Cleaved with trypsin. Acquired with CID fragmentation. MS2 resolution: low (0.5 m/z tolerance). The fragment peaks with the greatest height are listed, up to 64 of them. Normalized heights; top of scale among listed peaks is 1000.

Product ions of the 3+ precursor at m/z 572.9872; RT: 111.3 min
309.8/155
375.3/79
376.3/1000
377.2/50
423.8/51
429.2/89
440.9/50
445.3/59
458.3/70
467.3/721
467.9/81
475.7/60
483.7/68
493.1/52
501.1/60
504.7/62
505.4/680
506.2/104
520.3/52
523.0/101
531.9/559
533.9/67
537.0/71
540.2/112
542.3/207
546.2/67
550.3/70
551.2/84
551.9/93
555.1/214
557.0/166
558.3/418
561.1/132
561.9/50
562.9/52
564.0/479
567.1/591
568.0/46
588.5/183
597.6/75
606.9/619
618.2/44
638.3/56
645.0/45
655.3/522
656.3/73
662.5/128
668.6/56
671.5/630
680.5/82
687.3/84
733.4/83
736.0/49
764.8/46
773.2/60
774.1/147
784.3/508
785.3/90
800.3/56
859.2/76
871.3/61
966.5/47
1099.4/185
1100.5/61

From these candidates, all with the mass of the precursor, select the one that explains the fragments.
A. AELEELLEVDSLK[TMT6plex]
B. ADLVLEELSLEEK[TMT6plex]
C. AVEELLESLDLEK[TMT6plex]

Which one? C, AVEELLESLDLEK[TMT6plex]. Tally of matched b and y ions: 2 for A, 2 for B and 17 for C.

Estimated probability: 0.99
Labelled peaks:
y1	376.3
y6++	467.3
y2	505.4
b12++	671.5
b11++	606.9
precursor-H2O+++	567.1
y7++	531.9
b6	655.3
b7	784.3
b5	542.3
b10	1099.4
y8++	588.5
y3++	309.8
y11++	774.1
b12-H2O++	662.5
y2 iso1	506.2
y7-H2O++	523.0
b7 iso1	785.3
b4	429.2
y4	733.4
b6 iso1	656.3
b10++	550.3
b10 iso1	1100.5
b8	871.3
y5++	423.8
y1 iso1	377.2
y9++	645.0